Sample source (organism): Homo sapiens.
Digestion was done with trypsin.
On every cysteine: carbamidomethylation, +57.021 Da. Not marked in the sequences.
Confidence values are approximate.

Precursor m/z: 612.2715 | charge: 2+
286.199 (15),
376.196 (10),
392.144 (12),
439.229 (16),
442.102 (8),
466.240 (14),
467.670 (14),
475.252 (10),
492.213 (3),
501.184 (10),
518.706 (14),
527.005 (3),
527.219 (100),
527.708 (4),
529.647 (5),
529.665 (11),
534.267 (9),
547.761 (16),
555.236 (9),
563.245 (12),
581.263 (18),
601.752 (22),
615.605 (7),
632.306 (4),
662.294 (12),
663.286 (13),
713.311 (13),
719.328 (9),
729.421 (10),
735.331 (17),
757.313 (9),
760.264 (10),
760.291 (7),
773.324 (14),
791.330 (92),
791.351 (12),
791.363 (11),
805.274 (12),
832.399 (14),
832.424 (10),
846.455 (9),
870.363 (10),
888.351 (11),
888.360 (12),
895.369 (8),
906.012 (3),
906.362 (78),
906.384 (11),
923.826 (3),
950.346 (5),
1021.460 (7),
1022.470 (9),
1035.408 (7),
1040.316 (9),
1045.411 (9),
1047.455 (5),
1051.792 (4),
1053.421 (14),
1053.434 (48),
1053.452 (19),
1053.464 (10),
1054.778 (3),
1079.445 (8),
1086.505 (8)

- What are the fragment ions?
  662.294 y5; 791.330 y6; 906.362 y7; 1053.434 y8; 527.219 y8++; 805.274 b6; 773.324 y6-H2O; 888.351 y7-H2O; 1035.408 y8-H2O; 518.706 y8-NH3++; 392.144 FDE internal

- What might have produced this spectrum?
  GLFDEY(+79.97)GSKK, 99%

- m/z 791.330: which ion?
  m/z 791.330 is identified as y6, representing the last 6 residues (EYGSKK), charge 1+.

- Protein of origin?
  Putative endoplasmin-like protein (HSP90B2P, Q58FF3), residues 53 to 62; the same sequence is also encoded elsewhere (other genes: 1).

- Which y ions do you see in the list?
  y5, y6, y7 and y8.

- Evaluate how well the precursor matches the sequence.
  Expected m/z 612.2708; deviation +1.1 ppm.